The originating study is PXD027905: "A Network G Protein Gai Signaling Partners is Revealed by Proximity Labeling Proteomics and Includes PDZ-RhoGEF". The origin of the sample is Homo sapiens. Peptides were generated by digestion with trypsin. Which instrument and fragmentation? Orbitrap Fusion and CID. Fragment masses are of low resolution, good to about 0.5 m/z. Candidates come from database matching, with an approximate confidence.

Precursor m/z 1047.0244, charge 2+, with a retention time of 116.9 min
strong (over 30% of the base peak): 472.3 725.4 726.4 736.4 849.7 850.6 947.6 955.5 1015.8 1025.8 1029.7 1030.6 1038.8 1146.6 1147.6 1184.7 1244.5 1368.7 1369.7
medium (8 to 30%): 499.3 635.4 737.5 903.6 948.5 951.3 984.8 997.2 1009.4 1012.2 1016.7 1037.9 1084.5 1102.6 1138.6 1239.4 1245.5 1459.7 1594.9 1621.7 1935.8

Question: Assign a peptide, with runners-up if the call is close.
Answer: [+229.1629]-LEYTIC[+57.0215]ETEPEQPVR - 99%

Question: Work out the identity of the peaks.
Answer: 472.3 = b2, 499.3 = y4, 635.4 = b3, 725.4 = y6, 726.4 = y6 isotope, 736.4 = b4, 737.5 = b4 isotope, 849.7 = b5, 955.5 = y8, 1009.4 = b6, 1037.9 = precursor-H2O²⁺, 1084.5 = y9, 1138.6 = b7, 1244.5 = y10, 1245.5 = y10 isotope, 1368.7 = b9, 1369.7 = b9 isotope, 1594.9 = b11, 1621.7 = y13

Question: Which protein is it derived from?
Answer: MAX gene-associated protein (MGA, Q8IWI9), residues 1141 to 1155.

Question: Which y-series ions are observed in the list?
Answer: y4, y6, y8, y9, y10 and y13.

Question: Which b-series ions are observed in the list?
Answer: b2, b3, b4, b5, b6, b7, b9 and b11.

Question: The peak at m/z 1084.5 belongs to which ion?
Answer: m/z 1084.5 is y9: the last 9 residues (ETEPEQPVR), charge 1+.